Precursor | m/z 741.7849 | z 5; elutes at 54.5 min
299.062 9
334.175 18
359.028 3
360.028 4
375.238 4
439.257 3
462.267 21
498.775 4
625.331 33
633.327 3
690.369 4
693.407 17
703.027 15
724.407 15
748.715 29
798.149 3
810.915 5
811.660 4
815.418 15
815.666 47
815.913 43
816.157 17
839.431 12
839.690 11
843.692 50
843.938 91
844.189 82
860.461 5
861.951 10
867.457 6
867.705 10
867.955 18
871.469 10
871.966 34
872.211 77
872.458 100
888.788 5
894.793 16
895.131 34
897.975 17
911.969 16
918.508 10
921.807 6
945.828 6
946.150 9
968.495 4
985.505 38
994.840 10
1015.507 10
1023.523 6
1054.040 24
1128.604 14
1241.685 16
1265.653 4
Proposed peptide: GYILAERGYPLLDHHFTPRPGAAETAFVYSISR
Probability: 0.90
Elemental formula: C171H254N46O47
Precursor error: -0.5 ppm
Intensity explained: 27%
From protein: Soluble lytic murein transglycosylase SdpA (sdpA, A0A0H3C7P1)
Location: 505-537
Species: Caulobacter vibrioides
Marked peaks:
299.062 9 ?
334.175 18 b3
359.028 3 ?
360.028 4 ?
375.238 4 y3
439.257 3 int. PLLD
462.267 21 y4
498.775 4 ?
625.331 33 y5
633.327 3 ?
690.369 4 ?
693.407 17 ?
703.027 15 y19+++
724.407 15 y6
748.715 29 y20+++
798.149 3 ?
810.915 5 ?
811.660 4 ?
815.418 15 ?
815.666 47 ?
815.913 43 ?
816.157 17 ?
839.431 12 ?
839.690 11 ?
843.692 50 ?
843.938 91 ?
844.189 82 ?
860.461 5 b8
861.951 10 ?
867.457 6 ?
867.705 10 ?
867.955 18 ?
871.469 10 y7
871.966 34 ?
872.211 77 ?
872.458 100 ?
888.788 5 ?
894.793 16 y24+++
895.131 34 y24+++ isotope
897.975 17 ?
911.969 16 y17++
918.508 10 ?
921.807 6 b25+++
945.828 6 ?
946.150 9 ?
968.495 4 ?
985.505 38 y18++
994.840 10 ?
1015.507 10 ?
1023.523 6 b9
1054.040 24 y19++
1128.604 14 ?
1241.685 16 ?
1265.653 4 ?

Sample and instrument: The sample was obtained from Caulobacter vibrioides. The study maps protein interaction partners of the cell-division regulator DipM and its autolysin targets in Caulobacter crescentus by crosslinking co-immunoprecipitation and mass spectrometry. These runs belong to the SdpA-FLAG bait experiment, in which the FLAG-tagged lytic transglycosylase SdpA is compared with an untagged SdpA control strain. Sample conditions: strain: NA1000 derivative; material: cells; extract: anti-FLAG co-immunoprecipitation after formaldehyde crosslinking. Digested with trypsin. Acquisition: HCD on Q Exactive Plus.